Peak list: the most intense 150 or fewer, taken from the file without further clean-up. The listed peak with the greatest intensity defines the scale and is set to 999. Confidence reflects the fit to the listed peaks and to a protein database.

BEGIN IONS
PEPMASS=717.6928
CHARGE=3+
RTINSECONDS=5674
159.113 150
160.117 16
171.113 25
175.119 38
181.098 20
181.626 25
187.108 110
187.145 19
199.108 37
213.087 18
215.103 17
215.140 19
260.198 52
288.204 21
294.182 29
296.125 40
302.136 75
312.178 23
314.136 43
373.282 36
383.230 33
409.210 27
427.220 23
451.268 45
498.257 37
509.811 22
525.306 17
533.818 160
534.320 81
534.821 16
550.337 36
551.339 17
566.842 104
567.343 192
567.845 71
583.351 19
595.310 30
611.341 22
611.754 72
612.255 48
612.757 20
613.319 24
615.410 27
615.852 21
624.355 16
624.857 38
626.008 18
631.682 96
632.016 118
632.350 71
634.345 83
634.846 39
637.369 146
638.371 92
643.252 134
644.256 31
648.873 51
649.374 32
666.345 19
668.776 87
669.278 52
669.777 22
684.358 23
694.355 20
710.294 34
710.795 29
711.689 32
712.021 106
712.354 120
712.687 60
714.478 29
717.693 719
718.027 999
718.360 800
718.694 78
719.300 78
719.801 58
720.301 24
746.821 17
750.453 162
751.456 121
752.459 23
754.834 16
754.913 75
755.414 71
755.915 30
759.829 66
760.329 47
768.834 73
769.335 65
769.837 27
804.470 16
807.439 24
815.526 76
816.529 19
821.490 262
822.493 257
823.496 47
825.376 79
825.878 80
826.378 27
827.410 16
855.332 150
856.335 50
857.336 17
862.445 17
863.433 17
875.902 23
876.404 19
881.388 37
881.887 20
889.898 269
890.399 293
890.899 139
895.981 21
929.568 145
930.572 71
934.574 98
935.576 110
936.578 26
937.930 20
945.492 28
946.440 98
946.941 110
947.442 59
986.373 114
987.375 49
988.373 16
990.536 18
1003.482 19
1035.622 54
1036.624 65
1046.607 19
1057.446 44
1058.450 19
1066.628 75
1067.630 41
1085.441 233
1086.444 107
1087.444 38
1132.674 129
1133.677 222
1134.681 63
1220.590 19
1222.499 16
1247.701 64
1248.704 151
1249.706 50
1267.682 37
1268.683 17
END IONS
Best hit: C[Pyro-carbamidomethyl]DIRDPDMVHNTVLELIK [moderate, 70%]
Observed mass: 2150.057 Da
Labelled peaks:
260.198  y2
373.282  y3
187.145  y3(2+)
615.410  y5
714.478  y6
815.526  y7
929.568  y8
1066.628  y9
533.818  y9(2+)
583.351  y10(2+)
648.873  y11(2+)
754.913  y13(2+)
631.682  y16(3+)
643.252  b5
855.332  b7
986.373  b8
1085.441  b9
1222.499  b10
611.754  b10(2+)
668.776  b11(2+)
719.300  b12(2+)
768.834  b13(2+)
825.376  b14(2+)
889.898  b15(2+)
946.440  b16(2+)
525.306  y9-NH3(2+)
710.294  b12-H2O(2+)
759.829  b13-H2O(2+)
881.388  b15-NH3(2+)
937.930  b16-NH3(2+)
1057.446  a9
711.689  p-H2O(3+)
712.021  p-NH3(3+)
717.693  p(3+)
213.087  int(DP)
534.320  y9(2+) iso1
534.821  y9(2+) iso2
612.255  b10(2+) iso1
612.757  b10(2+) iso2
632.016  y16(3+) iso1
632.350  y16(3+) iso2
644.256  b5 iso1
649.374  y11(2+) iso1
669.278  b11(2+) iso1
669.777  b11(2+) iso2
710.795  b12-H2O(2+) iso1
712.354  p-NH3(3+) iso1
712.687  p-NH3(3+) iso2
718.027  p(3+) iso1
718.360  p(3+) iso2
718.694  p(3+) iso3
719.801  b12(2+) iso1
720.301  b12(2+) iso2
755.414  y13(2+) iso1
755.915  y13(2+) iso2
760.329  b13-H2O(2+) iso1
769.335  b13(2+) iso1
769.837  b13(2+) iso2
816.529  y7 iso1
825.878  b14(2+) iso1
826.378  b14(2+) iso2
856.335  b7 iso1
857.336  b7 iso2
881.887  b15-NH3(2+) iso1
890.399  b15(2+) iso1
890.899  b15(2+) iso2
930.572  y8 iso1
946.941  b16(2+) iso1
947.442  b16(2+) iso2
987.375  b8 iso1
988.373  b8 iso2
1058.450  a9 iso1
1067.630  y9 iso1
1086.444  b9 iso1
1087.444  b9 iso2

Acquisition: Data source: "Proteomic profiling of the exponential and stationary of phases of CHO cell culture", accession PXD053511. Source species: Cricetulus griseus. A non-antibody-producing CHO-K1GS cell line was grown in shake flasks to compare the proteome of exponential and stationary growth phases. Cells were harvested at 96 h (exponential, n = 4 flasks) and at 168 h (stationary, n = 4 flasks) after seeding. Experimental condition: strain: CHO-K1GS (non-antibody producing); material: cell pellet; medium: CD FortiCHO with 4 mM L-glutamine; treatment: cycloheximide before harvest; dose: 100 µg/ml for 5 min; time: 96 h (exponential phase). The proteins were cleaved with trypsin. Instrument and fragmentation method: Orbitrap Eclipse, HCD.